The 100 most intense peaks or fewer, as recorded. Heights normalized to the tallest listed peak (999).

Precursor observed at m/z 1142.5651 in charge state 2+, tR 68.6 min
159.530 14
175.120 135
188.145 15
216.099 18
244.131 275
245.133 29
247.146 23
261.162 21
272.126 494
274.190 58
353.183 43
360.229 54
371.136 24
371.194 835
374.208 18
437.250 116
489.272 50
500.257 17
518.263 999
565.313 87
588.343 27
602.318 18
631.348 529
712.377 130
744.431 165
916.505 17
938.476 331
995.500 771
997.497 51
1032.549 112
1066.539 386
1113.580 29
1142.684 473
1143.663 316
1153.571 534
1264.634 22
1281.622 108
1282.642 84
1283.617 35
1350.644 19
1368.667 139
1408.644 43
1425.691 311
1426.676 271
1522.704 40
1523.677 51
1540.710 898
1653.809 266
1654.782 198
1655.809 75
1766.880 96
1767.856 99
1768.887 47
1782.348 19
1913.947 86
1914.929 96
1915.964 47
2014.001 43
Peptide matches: {"(cam)-DVVFLIDGSQSAGPEFQYVR": "more likely than not, 70%"}
Observed mass: 2283.116 Da
Peak annotations:
175.120,y1
216.099,int. SQ
244.131,a2
245.133,a2+i
247.146,int. VF
261.162,int. FL
272.126,b2
274.190,y2
353.183,b3-H2O
360.229,int. VFL
371.194,b3
437.250,y3
489.272,int. FLID
500.257,b4-H2O
518.263,b4
565.313,y4
631.348,b5
712.377,y5
744.431,b6
938.476,y7
995.500,y8
1066.539,y9
1153.571,y10
1281.622,y11
1350.644,y12-H2O
1368.667,y12
1408.644,y13-NH3
1425.691,y13
1522.704,y14-H2O
1523.677,y14-NH3
1540.710,y14
1653.809,y15
1766.880,y16
1913.947,y17

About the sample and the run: The sample comes from Homo sapiens. The sample: material: laser-microdissected glomeruli (FFPE kidney biopsy); clinical group: dense deposit disease. The digest was prepared with trypsin.